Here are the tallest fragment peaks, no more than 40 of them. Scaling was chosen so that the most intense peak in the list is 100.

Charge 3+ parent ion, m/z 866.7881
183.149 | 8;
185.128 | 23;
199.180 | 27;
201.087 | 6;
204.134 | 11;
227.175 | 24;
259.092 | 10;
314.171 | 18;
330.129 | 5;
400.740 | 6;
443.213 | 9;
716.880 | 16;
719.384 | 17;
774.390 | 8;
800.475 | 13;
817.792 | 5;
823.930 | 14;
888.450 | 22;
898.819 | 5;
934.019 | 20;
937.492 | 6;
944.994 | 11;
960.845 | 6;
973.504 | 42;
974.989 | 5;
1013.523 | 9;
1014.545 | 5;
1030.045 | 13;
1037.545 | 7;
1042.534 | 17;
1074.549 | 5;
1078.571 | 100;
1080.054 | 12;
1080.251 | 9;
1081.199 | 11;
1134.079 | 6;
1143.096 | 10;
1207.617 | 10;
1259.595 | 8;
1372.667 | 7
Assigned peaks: b2+ (185.128) | internal AE (201.087) | internal EE (259.092) | b3+ (314.171) | internal AEE (330.129) | y6++ (400.740) | b4+ (443.213) | y11++ (716.880) | y12++ (774.390) | y6+ (800.475) | y13++ (823.930) | y14++ (888.450) | y15++ (944.994) | y16++ (973.504) | y17++ (1030.045) | y18++ (1078.571) | y19-H2O++ (1134.079) | y19++ (1143.096) | y20++ (1207.617)
Suggested sequence: LAEEPLGLEVDQFLEDVRLQER
ID confidence: 99%
Molecular formula: C114H184N30O39
Share of listed intensity explained: 60%
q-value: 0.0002
Protein: Ribosome biogenesis protein NOP53 (Nop53, Q8BK35)
Location: 51-72
Species: Mus musculus
Order not shown by the fragments: L1-A2, Q12-D16, V17-R22

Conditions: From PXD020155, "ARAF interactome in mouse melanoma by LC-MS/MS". Origin (species): Mus musculus. The sample: strain: NRAS-mutated mouse melanoma cells; material: cultured melanoma cells; medium: HAM F-12 with 10% fetal bovine serum; extract: anti-ARAF immunoprecipitation, on-bead tryptic digest. Peptides were generated by digestion with trypsin. Note that the data were acquired on Q Exactive HF-X with HCD fragmentation.